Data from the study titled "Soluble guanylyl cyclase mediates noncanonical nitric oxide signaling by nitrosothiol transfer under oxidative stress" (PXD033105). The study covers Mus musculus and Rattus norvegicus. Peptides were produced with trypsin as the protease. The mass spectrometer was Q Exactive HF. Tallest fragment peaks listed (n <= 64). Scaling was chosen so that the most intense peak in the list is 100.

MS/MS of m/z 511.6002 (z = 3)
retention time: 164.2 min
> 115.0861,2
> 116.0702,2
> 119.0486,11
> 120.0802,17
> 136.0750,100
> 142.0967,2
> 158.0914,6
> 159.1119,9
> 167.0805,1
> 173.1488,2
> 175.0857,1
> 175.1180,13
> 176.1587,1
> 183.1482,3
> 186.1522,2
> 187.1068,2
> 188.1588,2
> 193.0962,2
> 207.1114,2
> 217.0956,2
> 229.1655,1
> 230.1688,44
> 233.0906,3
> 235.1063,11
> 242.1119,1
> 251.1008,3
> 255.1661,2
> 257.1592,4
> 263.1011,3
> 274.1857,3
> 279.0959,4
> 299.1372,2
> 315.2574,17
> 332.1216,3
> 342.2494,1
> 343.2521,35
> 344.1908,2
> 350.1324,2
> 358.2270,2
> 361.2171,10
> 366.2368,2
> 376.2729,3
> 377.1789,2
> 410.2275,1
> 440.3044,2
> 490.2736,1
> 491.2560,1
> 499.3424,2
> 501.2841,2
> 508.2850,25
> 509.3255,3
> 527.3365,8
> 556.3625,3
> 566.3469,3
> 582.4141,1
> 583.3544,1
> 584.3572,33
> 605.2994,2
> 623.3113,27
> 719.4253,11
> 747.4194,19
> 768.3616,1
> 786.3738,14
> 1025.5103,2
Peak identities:
Y immonium: 136.0750
whole tag: 230.1688
b1: 343.2521
b4: 584.3572
y5: 623.3113
y4: 508.2850
b5: 747.4194
a1: 315.2574
F immonium: 120.0802
y6: 786.3738
y1: 175.1180
a5: 719.4253
internal FS: 235.1063
y3: 361.2171
internal SV-CO: 159.1119
b3: 527.3365
y1-NH3: 158.0914
internal YD: 279.0959
y2-NH3: 257.1592
a4: 556.3625
b4-H2O: 566.3469
internal DFS-H2O: 332.1216
internal YD-CO: 251.1008
internal DF: 263.1011
b3-H2O: 509.3255
y2: 274.1857
y3-NH3: 344.1908
a3: 499.3424
b7: 1025.5103
internal SV: 187.1068
internal FS-CO: 207.1114
b2: 440.3044
internal FS-H2O: 217.0956
internal DFS: 350.1324
y5-H2O: 605.2994
y4-NH3: 491.2560
y4-H2O: 490.2736
y6-H2O: 768.3616
internal PSG: 242.1119
Candidates, best first:
  (tmt)-LPSGYYDFSVR	99%
Molecular formula: C69[13C]4H106N15[15N]O20
Mass error: -5.6 ppm
Bond coverage: 10 of 10
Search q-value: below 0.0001
Neutral mass: 1531.779 Da
Residues whose order the peaks leave open: none